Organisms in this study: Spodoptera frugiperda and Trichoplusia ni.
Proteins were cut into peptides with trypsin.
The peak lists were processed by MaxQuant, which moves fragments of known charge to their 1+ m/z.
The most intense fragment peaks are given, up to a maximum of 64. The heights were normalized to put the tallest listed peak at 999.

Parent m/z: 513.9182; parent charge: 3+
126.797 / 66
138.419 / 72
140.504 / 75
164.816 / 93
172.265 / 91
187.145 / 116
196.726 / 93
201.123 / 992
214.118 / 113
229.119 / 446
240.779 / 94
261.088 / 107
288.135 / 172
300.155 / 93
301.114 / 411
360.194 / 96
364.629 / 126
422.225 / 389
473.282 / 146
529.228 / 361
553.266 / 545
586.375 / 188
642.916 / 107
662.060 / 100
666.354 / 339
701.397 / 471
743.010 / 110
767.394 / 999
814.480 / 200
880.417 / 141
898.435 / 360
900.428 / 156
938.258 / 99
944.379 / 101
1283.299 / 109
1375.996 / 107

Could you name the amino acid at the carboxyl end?
Lysine, i.e. K.

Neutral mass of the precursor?
Computed: 1538.733 Da. Method: (m/z − 1.00728) × 3.

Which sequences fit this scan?
1. DLANDIMTLMSSTK, 0.99

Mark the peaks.
767.394: y7 | 201.123: a2 | 553.266: y5 | 229.119: b2 | 301.114: internal AND | 422.225: y4 | 529.228: b5 | 898.435: y8 | 666.354: y6 | 880.417: y8-H2O | 300.155: b3

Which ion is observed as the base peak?
The peak at m/z 767.394 belongs to y7, i.e. the last 7 residues (TLMSSTK), charge 1+.

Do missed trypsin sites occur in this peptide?
Missed sites: 0.